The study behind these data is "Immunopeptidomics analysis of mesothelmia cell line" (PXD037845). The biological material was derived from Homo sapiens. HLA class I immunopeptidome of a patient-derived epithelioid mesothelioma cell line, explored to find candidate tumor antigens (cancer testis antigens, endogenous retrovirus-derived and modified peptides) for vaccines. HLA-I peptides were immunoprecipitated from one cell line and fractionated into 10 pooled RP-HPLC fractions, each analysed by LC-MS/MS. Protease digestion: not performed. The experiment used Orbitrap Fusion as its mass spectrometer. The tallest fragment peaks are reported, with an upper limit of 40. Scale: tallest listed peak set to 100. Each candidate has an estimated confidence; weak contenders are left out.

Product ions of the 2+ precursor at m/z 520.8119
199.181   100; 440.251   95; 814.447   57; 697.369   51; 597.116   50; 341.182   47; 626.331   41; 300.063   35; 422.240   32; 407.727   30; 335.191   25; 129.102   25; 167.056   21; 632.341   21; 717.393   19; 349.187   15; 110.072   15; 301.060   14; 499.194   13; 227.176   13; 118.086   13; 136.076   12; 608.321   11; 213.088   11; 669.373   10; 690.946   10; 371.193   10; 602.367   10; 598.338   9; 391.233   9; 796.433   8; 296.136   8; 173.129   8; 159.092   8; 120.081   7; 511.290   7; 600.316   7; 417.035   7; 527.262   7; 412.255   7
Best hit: IIPDKVWAV
Posterior probability: 0.98
Other candidates: nothing close
Elemental formula: C51H81N11O12; Precursor error: +2.5 ppm; Intensity explained: 55%; Cleavages seen: 4 of 8; Source protein: Alpha-protein kinase 2 (ALPK2, Q86TB3); Position in protein: 1267-1275
Peak assignments: 199.18 -> a2+, 440.25 -> int. PDKV, 814.45 -> y7+, 697.37 -> int. PDKVWA, 341.18 -> int. PDK, 626.33 -> int. PDKVW, 407.73 -> y7++, 717.39 -> y6+, 227.18 -> b2+, 118.09 -> y1+, 602.37 -> y5+, 796.43 -> y7-H2O+, 159.09 -> imm. W